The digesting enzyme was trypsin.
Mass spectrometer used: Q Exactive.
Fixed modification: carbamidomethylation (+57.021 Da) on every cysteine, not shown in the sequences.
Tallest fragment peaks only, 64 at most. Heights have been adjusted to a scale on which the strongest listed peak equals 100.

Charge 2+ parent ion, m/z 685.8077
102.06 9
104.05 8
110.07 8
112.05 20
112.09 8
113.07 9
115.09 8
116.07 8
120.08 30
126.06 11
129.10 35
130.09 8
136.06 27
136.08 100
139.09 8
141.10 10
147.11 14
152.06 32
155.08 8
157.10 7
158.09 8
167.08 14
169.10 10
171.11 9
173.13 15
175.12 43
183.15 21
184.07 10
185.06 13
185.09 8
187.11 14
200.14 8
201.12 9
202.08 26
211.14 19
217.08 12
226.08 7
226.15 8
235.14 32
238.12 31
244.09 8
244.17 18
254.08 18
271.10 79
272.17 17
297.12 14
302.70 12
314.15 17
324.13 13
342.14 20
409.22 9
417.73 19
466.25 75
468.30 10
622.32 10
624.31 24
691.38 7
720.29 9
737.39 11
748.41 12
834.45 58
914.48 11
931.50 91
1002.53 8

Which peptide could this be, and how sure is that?
SNS[+79.9663]APPLSQFSR - 0.98

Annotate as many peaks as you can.
112.09 -> imm. R-NH3; 120.08 -> imm. F; 141.10 -> internal AP-CO; 158.09 -> y(1)-NH3+; 169.10 -> internal AP; 173.13 -> internal LS-CO; 175.12 -> y(1)+; 183.15 -> internal PL-CO; 184.07 -> b(2)-H2O+; 185.06 -> b(2)-NH3+; 201.12 -> internal LS; 202.08 -> b(2)+; 211.14 -> internal PL; 271.10 -> b(3)-H3PO4+; 342.14 -> b(4)-H3PO4+; 409.22 -> y(3)+; 417.73 -> y(7)++; 466.25 -> y(8)++; 624.31 -> y(5)+; 737.39 -> y(6)+; 834.45 -> y(7)+; 914.48 -> y(8)-NH3+; 931.50 -> y(8)+; 1002.53 -> y(9)+